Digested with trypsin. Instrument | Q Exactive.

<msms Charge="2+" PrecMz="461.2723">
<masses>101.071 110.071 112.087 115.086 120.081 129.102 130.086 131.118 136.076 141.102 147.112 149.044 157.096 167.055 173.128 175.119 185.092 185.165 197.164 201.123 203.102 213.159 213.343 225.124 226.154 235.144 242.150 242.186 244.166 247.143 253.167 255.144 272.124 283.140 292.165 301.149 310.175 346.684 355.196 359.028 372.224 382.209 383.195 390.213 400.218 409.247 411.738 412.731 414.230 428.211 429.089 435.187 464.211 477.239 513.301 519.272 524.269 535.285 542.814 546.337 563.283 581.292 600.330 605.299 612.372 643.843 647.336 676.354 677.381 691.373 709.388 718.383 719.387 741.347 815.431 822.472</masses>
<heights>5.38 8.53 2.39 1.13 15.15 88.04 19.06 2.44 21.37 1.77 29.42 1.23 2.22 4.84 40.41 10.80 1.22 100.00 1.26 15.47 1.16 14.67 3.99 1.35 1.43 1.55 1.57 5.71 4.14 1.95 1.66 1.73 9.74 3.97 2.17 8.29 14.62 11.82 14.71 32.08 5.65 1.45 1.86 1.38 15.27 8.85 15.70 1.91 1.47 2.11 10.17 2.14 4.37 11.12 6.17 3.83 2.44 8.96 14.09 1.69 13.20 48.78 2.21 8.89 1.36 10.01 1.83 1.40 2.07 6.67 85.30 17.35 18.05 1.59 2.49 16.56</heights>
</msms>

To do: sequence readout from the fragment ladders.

The precursor at m/z 461.2723 with charge 2+ has a neutral mass of 920.530 Da.

y ions read from the C-terminal end; the starting point is water plus a proton (19.018):
y1 147.112: +128.094 = K
y2 310.175: +163.063 = Y
y3 409.247: +99.072 = V
y4 524.269: +115.022 = D
y5 581.292: +57.023 = G
y6 709.388: +128.096 = K
y7 822.472: +113.084 = L/I
Beyond the last y ion, up to the whole peptide (MH+): 99.07 = V

b ladder, starting at 1.007 for a proton, read from the N-terminus:
b2 213.159: +212.152 = maybe L/I + V; order not shown
b(n) 513.301: +300.142 = maybe H + Y, or N + W; order not shown
b(n) 612.372: +99.071 = V
Going from the last b ion to the whole peptide (MH+ minus water): 291.15 = maybe K + Y; order not shown

The spectrum is assigned to VIKGDVYK, calculated mass 920.533 Da. These steps cannot tell L from I.

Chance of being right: 0.99
Peaks accounted for: 129.10 [y1-H2O], 130.09 [y1-NH3], 136.08 [Y immonium], 147.11 [y1], 185.17 [a2], 213.16 [b2], 242.19 [int IK], 272.12 [int GDV], 292.17 [y2-H2O], 301.15 [int KGD], 310.18 [y2], 346.68 [y6-NH3++], 355.20 [y6++], 400.22 [int KGDV], 409.25 [y3], 411.74 [y7++], 435.19 [int GDVY], 513.30 [b5], 524.27 [y4], 563.28 [y5-H2O], 581.29 [y5], 612.37 [b6], 691.37 [y6-H2O], 709.39 [y6], 822.47 [y7]